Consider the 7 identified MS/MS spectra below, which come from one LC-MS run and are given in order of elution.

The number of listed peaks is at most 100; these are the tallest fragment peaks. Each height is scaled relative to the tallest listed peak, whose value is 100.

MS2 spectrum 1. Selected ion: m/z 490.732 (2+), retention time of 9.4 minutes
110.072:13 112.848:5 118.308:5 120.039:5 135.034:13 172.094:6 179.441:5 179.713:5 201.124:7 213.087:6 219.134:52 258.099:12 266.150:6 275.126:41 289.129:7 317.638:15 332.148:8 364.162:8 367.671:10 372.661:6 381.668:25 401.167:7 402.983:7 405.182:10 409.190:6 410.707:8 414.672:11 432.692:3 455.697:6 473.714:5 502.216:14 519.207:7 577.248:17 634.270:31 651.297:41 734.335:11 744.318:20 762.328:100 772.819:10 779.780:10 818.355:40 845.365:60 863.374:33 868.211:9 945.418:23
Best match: HHGSTGGQTV, 0.99
PTMs: none
Matched intensity: 62%
Measured neutral mass: 979.449 Da
Order not fixed by the main ion series: S4-G6
Fragment ions: {"110.07": "imm H", "201.12": "y2-18", "219.13": "y2", "275.13": "b2", "289.13": "b6^2", "317.64": "b7^2", "332.15": "b3", "372.66": "b8-18^2", "381.67": "b8^2", "401.17": "b4-18", "502.22": "b5-18", "577.25": "b6", "634.27": "b7", "734.34": "a8", "744.32": "b8-18", "762.33": "b8", "845.37": "b9-18", "863.37": "b9"}

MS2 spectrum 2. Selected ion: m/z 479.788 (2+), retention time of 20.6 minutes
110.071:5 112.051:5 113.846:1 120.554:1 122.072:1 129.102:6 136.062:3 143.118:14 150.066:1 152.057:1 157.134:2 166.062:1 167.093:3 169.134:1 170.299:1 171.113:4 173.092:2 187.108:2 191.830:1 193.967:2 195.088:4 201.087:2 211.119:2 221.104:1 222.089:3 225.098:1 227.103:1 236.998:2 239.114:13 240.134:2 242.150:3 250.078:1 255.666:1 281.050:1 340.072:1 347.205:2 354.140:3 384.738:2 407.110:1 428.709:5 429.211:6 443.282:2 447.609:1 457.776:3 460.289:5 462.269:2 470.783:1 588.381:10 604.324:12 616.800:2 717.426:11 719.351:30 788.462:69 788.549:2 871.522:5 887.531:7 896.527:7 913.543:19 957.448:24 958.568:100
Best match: AVAEKIRTA, 0.99
PTMs: none
Matched intensity: 54%
Measured neutral mass: 957.561 Da
Order not fixed by the main ion series: T8-A9
Fragment ions: {"143.12": "a2", "171.11": "b2", "173.09": "y2-18", "242.15": "b3", "347.21": "y3", "384.74": "b7^2", "460.29": "y4", "470.78": "precursor-18^2", "588.38": "y5", "717.43": "y6", "788.46": "y7", "887.53": "y8", "958.57": "precursor"}

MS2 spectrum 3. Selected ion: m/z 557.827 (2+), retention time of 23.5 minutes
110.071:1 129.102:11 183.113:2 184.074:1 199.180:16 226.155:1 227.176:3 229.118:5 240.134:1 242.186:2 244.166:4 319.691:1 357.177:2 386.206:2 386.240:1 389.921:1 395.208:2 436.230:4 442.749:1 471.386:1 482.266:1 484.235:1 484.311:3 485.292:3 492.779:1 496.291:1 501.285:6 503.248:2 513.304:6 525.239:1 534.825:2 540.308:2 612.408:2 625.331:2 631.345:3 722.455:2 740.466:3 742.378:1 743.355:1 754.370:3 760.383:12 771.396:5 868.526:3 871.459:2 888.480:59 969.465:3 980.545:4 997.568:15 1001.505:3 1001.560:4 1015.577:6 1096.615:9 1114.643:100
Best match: LLKEKQQEV, 0.99
PTMs: none
Matched intensity: 77%
Measured neutral mass: 1113.639 Da
Order not fixed by the main ion series: none
Fragment ions: {"199.18": "a2", "227.18": "b2", "229.12": "y2-18", "242.19": "int. LK", "357.18": "y3-18", "386.21": "int. EKQ", "386.24": "int. KEK", "436.23": "y7-17^2", "484.31": "b4", "501.29": "y8^2", "503.25": "y4", "612.41": "b5", "631.35": "y5", "722.46": "b6-18", "740.47": "b6", "742.38": "y6-18", "743.36": "y6-17", "760.38": "y6", "868.53": "b7", "871.46": "y7-17", "888.48": "y7", "980.55": "b8-17", "997.57": "b8", "1001.56": "y8", "1114.64": "precursor"}

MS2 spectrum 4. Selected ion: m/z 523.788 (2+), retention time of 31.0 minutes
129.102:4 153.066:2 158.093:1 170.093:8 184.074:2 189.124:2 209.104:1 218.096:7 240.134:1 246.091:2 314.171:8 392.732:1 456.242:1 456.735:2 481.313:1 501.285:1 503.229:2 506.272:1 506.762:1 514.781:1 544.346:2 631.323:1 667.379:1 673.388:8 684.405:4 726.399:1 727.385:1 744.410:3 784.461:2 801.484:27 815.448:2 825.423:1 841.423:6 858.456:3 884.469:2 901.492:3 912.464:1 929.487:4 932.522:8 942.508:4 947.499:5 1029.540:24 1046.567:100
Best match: NMKEKINAV, 0.99
PTMs: none
Matched intensity: 71%
Measured neutral mass: 1045.561 Da
Order not fixed by the main ion series: none
Fragment ions: {"189.12": "y2", "218.10": "a2", "246.09": "b2", "392.73": "y7-17^2", "456.24": "b8-18^2", "456.74": "b8-17^2", "503.23": "b4", "514.78": "precursor-18^2", "544.35": "y5", "631.32": "b5", "673.39": "y6", "726.40": "b6-18", "727.39": "b6-17", "744.41": "b6", "784.46": "y7-17", "801.48": "y7", "841.42": "b7-17", "858.46": "b7", "901.49": "a8", "912.46": "b8-17", "929.49": "b8", "932.52": "y8", "1046.57": "precursor"}

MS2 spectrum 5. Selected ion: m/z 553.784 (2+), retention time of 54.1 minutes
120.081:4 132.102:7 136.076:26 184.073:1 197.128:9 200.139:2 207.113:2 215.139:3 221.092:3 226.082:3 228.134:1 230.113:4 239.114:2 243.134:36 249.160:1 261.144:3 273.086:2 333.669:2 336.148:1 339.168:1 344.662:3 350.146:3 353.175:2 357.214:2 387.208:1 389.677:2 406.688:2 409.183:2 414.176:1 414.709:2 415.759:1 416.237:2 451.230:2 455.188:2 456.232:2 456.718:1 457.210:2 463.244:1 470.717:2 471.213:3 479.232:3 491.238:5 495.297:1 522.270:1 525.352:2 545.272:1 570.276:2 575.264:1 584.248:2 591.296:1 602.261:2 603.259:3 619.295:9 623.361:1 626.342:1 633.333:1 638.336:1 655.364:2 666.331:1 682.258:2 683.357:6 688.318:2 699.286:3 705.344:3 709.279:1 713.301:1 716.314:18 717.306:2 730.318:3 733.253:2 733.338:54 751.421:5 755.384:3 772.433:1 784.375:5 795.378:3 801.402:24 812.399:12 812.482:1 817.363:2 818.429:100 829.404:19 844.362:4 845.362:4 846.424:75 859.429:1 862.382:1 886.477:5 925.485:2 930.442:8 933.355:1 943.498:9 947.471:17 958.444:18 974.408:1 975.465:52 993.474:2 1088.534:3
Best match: YGNRQNLEL, 0.99
PTMs: none
Matched intensity: 68%
Measured neutral mass: 1105.553 Da
Order not fixed by the main ion series: none
Fragment ions: {"132.10": "y1", "136.08": "imm Y", "200.14": "int. NL-28", "221.09": "b2", "228.13": "int. NL", "243.13": "y2-18", "261.14": "y2", "414.71": "b7-18^2", "456.23": "int. GNRQ", "463.24": "y8-18^2", "479.23": "b8-18^2", "491.24": "b4", "545.27": "precursor-17^2", "619.30": "b5", "705.34": "a6", "716.31": "b6-17", "733.34": "b6", "772.43": "y6", "818.43": "a7", "846.42": "b7", "886.48": "y7", "925.49": "y8-18", "943.50": "y8", "947.47": "a8", "958.44": "b8-17", "975.47": "b8"}
Likely interfering peptide: THDTFQNEL (2+, m/z 552.75): b2 239.11, b4 455.19, b5 602.26, b6 730.32, b7 844.36

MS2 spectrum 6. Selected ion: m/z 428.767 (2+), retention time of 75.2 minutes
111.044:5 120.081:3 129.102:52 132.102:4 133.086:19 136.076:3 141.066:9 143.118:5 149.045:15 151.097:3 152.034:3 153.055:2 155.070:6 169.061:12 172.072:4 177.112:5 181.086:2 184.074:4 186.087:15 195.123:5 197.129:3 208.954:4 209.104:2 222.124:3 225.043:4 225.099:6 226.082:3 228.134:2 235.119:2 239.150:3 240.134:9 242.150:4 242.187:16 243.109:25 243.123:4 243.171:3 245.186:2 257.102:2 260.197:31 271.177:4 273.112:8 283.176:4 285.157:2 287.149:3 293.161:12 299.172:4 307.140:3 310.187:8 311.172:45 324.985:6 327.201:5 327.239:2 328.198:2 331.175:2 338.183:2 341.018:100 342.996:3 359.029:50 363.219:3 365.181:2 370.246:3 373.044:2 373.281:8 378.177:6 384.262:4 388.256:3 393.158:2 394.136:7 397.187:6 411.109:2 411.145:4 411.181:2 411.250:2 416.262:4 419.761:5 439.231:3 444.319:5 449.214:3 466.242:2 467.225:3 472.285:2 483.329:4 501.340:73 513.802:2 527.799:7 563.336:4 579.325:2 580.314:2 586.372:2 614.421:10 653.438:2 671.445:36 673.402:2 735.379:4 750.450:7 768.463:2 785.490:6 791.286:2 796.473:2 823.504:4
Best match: ANGIGALKL, 0.99
PTMs: none
Matched intensity: 35%
Measured neutral mass: 855.519 Da
Order not fixed by the main ion series: none
Fragment ions: {"132.10": "y1", "169.06": "b2-17", "186.09": "b2", "225.10": "b3-18", "226.08": "b3-17", "228.13": "int. GIG", "242.15": "int. IGA", "242.19": "y2-18", "243.11": "b3", "243.17": "y2-17", "260.20": "y2", "285.16": "int. NGI", "299.17": "int. GIGA", "338.18": "b4-18", "363.22": "b8^2", "370.25": "int. GALK", "373.28": "y3", "419.76": "precursor-18^2", "444.32": "y4", "466.24": "b6-18", "467.23": "b6-17", "501.34": "y5", "579.33": "b7-18", "580.31": "b7-17", "614.42": "y6", "671.45": "y7", "768.46": "y8-17", "785.49": "y8"}

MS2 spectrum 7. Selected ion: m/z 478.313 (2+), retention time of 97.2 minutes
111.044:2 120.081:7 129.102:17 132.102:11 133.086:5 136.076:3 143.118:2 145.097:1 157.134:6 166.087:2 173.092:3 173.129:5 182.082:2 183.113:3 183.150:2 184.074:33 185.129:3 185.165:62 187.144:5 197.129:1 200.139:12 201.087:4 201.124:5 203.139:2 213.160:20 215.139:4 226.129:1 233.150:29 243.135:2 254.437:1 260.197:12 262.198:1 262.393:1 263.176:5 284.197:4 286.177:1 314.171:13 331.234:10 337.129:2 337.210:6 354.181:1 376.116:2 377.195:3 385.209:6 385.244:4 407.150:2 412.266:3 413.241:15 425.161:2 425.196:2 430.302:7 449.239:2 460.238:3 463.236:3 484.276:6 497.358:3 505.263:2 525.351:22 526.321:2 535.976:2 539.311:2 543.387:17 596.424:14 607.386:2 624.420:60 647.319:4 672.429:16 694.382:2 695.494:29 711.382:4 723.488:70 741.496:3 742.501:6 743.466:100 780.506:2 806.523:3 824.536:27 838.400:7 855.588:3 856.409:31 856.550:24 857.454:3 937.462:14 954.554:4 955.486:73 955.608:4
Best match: VLAELVAKL, 0.99
PTMs: none
Matched intensity: 34%
Measured neutral mass: 954.611 Da
Order not fixed by the main ion series: none
Fragment ions: {"132.10": "y1", "185.17": "a2", "213.16": "b2", "260.20": "y2", "284.20": "b3", "314.17": "int. LAE", "331.23": "y3", "385.24": "a4", "413.24": "b4", "430.30": "y4", "526.32": "b5", "543.39": "y5", "607.39": "b6-18", "672.43": "y6", "743.47": "y7", "856.55": "y8"}

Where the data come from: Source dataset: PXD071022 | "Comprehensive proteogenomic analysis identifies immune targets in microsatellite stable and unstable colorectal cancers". Species of origin: Homo sapiens. Sample conditions: material: primary tumor tissue (colon); clinical group: colorectal adenocarcinoma; extract: HLA class I peptides (W6/32 immunoprecipitation). These peptides were analyzed without prior protease digestion. Source instrument: Orbitrap Ascend.